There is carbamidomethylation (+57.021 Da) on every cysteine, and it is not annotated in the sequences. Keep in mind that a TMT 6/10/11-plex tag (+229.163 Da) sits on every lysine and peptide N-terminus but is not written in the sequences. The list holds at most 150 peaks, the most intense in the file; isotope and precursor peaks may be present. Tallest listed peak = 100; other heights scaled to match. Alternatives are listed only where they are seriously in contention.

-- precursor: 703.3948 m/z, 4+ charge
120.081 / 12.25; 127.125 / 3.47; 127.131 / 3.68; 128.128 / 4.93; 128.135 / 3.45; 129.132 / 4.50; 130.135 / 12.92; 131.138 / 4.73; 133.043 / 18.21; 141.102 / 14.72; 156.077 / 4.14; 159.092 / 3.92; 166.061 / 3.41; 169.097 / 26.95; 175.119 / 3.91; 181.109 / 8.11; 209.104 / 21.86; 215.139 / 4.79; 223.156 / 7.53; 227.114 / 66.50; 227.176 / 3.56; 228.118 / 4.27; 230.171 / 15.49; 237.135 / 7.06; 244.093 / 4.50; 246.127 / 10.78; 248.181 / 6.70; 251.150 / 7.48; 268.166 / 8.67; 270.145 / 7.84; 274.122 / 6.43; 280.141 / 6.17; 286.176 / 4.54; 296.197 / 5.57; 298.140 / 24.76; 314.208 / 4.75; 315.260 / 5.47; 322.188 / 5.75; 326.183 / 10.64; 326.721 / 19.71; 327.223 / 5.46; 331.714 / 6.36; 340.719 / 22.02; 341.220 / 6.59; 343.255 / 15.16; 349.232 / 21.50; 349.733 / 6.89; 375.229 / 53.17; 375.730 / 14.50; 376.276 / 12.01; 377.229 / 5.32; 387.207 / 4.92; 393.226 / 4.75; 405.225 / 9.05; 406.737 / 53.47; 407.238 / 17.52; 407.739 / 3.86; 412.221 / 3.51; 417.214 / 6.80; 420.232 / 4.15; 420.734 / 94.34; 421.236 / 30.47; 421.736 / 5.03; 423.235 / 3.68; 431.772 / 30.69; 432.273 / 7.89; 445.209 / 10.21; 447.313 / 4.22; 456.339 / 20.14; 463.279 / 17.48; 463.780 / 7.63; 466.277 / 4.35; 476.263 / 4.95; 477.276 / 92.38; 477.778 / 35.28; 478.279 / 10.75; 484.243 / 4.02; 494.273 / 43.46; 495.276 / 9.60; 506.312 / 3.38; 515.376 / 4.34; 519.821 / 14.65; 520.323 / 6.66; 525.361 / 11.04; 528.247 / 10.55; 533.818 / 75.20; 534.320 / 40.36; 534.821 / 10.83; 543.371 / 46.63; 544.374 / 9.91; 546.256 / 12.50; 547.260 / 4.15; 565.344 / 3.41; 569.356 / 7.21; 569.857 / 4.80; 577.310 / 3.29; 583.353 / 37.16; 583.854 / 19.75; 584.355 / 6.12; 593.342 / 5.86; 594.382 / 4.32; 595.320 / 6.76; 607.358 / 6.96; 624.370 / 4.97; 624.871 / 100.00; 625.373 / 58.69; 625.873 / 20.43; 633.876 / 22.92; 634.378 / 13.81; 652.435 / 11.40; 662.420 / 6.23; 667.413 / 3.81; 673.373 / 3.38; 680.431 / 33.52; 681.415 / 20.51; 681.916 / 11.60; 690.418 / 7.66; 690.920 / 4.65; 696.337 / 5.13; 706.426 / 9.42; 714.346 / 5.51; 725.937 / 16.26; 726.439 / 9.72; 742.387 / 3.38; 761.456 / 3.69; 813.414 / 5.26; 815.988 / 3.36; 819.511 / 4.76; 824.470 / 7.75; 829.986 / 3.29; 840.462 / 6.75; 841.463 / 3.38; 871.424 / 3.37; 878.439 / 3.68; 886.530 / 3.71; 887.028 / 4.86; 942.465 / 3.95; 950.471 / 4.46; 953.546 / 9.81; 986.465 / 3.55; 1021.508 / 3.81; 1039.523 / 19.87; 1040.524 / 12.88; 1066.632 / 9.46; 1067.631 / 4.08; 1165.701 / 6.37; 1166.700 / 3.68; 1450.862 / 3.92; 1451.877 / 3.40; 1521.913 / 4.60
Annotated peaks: 227.11 is y2, 326.18 is y3, 494.27 is y5, 595.32 is y6, 742.39 is y7, 942.47 is y9, 1039.52 is y10, 343.26 is b1, 456.34 is b2, 543.37 is b3, 680.43 is b4, 340.72 is b4++, 840.46 is b5, 420.73 is b5++, 953.55 is b6, 477.28 is b6++, 1066.63 is b7, 533.82 is b7++, 1165.70 is b8, 583.35 is b8++, 633.88 is b9++, 690.42 is b10++, 1450.86 is b11, 725.94 is b11++, 1521.91 is b12, 761.46 is b12++, 829.99 is b13++, 886.53 is b14++, 209.10 is y2-H2O, 577.31 is y6-H2O, 1021.51 is y10-H2O, 525.36 is b3-H2O, 662.42 is b4-H2O, 331.71 is b4-H2O++, 624.87 is b9-H2O++, 681.42 is b10-H2O++, 315.26 is a1, 515.38 is a3, 652.44 is a4, 141.10 is int. PA-CO, 169.10 is int. PA, 215.14 is int. TL, 223.16 is int. HL-CO, 227.18 is int. LL, 237.14 is int. VH, 246.13 is int. CL-CO, 251.15 is int. HL, 268.17 is int. PAV, 270.15 is int. TPA, 274.12 is int. CL, 280.14 is int. AAH, 286.18 is int. TLA, 296.20 is int. LVT-H2O, 298.14 is int. PAE, 314.21 is int. LVT, 322.19 is int. AHL, 387.21 is int. CLL, 393.23 is int. LAAH, 405.23 is int. PAVH, 417.21 is int. FTPA, 445.21 is int. PAEF, 546.26 is int. PAEFT, 120.08 is imm. F, 133.04 is imm. C(cam), 230.17 is cleaved tag, 127.13 is reporter ion, 127.13 is reporter ion, 128.13 is reporter ion, 128.14 is reporter ion, 129.13 is reporter ion, 130.14 is reporter ion, 131.14 is reporter ion, 228.12 is y2 isotope, 341.22 is b4++ isotope, 421.24 is b5++ isotope, 421.74 is b5++ 2nd isotope, 477.78 is b6++ isotope, 478.28 is b6++ 2nd isotope, 495.28 is y5 isotope, 534.32 is b7++ isotope, 534.82 is b7++ 2nd isotope, 544.37 is b3 isotope, 547.26 is int. PAEFT isotope, 583.85 is b8++ isotope, 584.36 is b8++ 2nd isotope, 625.37 is b9-H2O++ isotope, 625.87 is b9-H2O++ 2nd isotope, 634.38 is b9++ isotope, 681.92 is b10-H2O++ isotope, 690.92 is b10++ isotope, 726.44 is b11++ isotope, 841.46 is b5 isotope, 887.03 is b14++ isotope, 1040.52 is y10 isotope, 1067.63 is b7 isotope, 1166.70 is b8 isotope, 1451.88 is b11 isotope
Suggested sequence: LLSHCLLVTLAAHLPAEFTPAVHA
Probability correct: 99%
Molecular formula: C127[13C]4H209N32[15N]O33S; Calculated monoisotopic mass: 2809.5516 Da; Share of listed intensity explained: 76%; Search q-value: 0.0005; Protein: Hemoglobin subunit alpha (HBA1, P69905); Position in protein: 101-124; Protein's organism: Homo sapiens; Measured neutral mass: 2809.550 Da; Termini: one end was not made by the enzyme

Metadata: The sample derives from Homo sapiens. Sample conditions: material: lung tissue; clinical group: never-smoker lung adenocarcinoma without EGFR or ALK alteration; extract: tryptic peptides, high-pH reversed-phase fraction, global proteome; fraction: 8. Proteolysis: trypsin. Spectra from Q Exactive, fragmentation method HCD.